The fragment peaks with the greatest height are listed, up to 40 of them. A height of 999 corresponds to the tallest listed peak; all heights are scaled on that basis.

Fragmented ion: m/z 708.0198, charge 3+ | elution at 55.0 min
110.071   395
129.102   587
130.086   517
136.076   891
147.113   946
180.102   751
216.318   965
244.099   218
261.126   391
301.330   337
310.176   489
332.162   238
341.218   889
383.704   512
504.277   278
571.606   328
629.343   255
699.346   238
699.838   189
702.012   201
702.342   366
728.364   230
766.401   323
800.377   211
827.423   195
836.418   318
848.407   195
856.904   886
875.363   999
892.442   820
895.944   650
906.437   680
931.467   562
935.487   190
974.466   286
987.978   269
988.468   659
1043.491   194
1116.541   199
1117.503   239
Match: IM(+15.99)APPERDLSPSEGDVAPPK
How sure: 60%
Ions assigned:
147.113	y1
341.218	y3
895.944	y17 2+
931.467	y18 2+
261.126	b2
332.162	b3
988.468	b19 2+
129.102	y1-H2O
130.086	y1-NH3
702.012	prec-H2O 3+
702.342	prec-NH3 3+

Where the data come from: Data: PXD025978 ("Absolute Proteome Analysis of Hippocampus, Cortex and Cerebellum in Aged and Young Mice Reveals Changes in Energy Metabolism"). This sample is of Mus musculus origin. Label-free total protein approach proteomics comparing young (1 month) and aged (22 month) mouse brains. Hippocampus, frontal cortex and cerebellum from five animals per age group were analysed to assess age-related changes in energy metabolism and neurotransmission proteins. Experimental condition: strain: C57BL/10J; extract: SDS lysate, MED FASP LysC and trypsin digest. The enzyme used for digestion was trypsin. Instrument: Q Exactive HF, HCD.